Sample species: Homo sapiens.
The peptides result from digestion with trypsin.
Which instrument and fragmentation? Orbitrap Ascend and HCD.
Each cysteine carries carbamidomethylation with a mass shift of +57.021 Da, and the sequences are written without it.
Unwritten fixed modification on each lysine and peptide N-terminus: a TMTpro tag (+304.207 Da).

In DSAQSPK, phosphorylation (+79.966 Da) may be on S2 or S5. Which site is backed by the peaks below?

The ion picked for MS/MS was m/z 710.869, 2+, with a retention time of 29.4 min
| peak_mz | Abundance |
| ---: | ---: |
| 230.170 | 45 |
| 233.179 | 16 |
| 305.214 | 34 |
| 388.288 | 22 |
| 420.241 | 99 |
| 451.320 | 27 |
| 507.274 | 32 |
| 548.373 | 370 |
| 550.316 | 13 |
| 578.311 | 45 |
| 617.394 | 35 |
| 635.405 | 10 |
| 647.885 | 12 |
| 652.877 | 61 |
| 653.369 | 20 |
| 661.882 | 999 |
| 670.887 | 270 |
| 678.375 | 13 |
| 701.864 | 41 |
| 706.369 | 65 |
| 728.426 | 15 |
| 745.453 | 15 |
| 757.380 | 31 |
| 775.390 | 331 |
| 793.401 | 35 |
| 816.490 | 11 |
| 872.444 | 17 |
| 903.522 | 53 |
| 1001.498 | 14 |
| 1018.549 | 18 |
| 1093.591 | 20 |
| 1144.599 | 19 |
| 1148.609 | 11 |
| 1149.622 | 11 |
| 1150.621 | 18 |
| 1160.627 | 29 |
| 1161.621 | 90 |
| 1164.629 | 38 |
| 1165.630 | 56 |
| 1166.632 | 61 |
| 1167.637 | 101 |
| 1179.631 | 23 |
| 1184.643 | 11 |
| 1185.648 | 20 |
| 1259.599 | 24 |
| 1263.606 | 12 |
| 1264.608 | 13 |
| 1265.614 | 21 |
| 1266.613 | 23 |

b2+ at 507.274, b3+ at 578.311 and b4+ at 706.369 will fit S5 but will not fit S2. Answer: S5 (DSAQS[Phospho]PK).

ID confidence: 0.99
Explained peaks: 305.214 = intact tag | 420.241 = b1+ | 451.320 = y1+ | 507.274 = b2+ | 548.373 = y2+ | 550.316 = a3+ | 578.311 = b3+ | 617.394 = y3-H3PO4+ | 661.882 = precursor-H3PO4++ | 678.375 = a4+ | 701.864 = precursor-H2O++ | 706.369 = b4+ | 745.453 = y4-H3PO4+ | 775.390 = b5-H3PO4+ | 816.490 = y5-H3PO4+ | 872.444 = b6-H3PO4+ | 903.522 = y6-H3PO4+ | 1001.498 = y6+